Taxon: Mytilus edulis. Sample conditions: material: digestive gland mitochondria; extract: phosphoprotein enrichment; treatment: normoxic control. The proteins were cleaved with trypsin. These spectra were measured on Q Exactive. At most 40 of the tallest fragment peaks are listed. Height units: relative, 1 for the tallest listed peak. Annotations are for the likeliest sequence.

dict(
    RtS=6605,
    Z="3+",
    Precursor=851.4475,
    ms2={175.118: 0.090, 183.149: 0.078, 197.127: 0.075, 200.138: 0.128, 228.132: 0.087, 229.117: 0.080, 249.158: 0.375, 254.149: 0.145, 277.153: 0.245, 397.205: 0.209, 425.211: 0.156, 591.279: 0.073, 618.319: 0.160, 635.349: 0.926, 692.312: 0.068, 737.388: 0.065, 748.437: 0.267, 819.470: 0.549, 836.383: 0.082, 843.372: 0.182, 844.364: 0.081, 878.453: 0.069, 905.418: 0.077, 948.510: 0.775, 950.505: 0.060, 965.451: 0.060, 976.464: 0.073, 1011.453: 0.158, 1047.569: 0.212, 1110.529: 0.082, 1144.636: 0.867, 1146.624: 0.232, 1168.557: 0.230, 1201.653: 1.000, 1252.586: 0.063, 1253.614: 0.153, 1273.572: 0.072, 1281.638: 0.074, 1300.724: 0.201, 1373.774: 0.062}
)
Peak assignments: y1 at 175.118; int. PV at 197.127; int. AVG at 228.132; int. VE at 229.117; a2 at 249.158; int. VGP at 254.149; b2 at 277.153; int. PVEA at 397.205; y3 at 425.211; b10²⁺ at 591.279; y5-NH3 at 618.319; y5 at 635.349; y6 at 748.437; y7 at 819.470; b6 at 843.372; y8 at 948.510; b8 at 1011.453; y9 at 1047.569; b9 at 1110.529; y10 at 1144.636; y11 at 1201.653; b11 at 1252.586; y12 at 1300.724
Best candidate: YLYDKC[+57.0215]PAVAAVGPVEALPIYSR
Confidence: 99%
Modifications: carbamidomethylation on C6
Monoisotopic mass: 2551.3145 Da
Error: +2.4 ppm
Backbone bonds with an ion: 15 of 22
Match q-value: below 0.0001
From protein: PMPCB (MEDL_52818, A0A8S3U3K4)
Species: Mytilus edulis
Precursor neutral mass: 2551.321 Da
Order not fixed by the main ion series: Y1-L2, Y3-C6, P7-A8, P19-I20, Y21-S22